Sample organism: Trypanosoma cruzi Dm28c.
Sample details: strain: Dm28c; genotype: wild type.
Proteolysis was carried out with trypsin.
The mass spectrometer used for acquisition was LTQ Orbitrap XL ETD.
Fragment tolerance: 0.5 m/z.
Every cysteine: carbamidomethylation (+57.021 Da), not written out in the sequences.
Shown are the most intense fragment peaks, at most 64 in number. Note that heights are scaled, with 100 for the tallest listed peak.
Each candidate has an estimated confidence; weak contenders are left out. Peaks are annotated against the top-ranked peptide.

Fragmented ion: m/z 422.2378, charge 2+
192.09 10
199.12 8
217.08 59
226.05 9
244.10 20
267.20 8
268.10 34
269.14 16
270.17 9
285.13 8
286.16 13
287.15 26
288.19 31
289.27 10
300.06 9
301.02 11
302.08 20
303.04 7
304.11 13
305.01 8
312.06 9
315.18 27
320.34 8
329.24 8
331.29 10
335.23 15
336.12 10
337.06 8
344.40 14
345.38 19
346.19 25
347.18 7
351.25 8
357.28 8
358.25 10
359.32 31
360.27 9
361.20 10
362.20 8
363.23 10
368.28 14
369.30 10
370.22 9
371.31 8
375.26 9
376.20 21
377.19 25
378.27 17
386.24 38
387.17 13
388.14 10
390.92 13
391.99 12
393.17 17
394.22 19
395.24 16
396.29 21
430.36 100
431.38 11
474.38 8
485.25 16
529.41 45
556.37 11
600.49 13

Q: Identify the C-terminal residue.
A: Arginine (R).

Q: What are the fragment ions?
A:
  288.19 y2 +LR
  359.32 y3 +A
  430.36 y4 +A
  529.41 y5 +V
  600.49 y6 +A
  244.10 b3 +AGD
  315.18 b4 +A
  485.25 b6 +VA
  556.37 b7 +A
  226.05 b3-18
  360.27 y3 iso1
  431.38 y4 iso1

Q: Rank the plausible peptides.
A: AGDAVAALR [99%]

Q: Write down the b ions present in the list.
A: b3, b4, b6 and b7.

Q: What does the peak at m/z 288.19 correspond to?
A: m/z 288.19 is assigned as y2, that is, the last 2 residues (LR), charge 1+.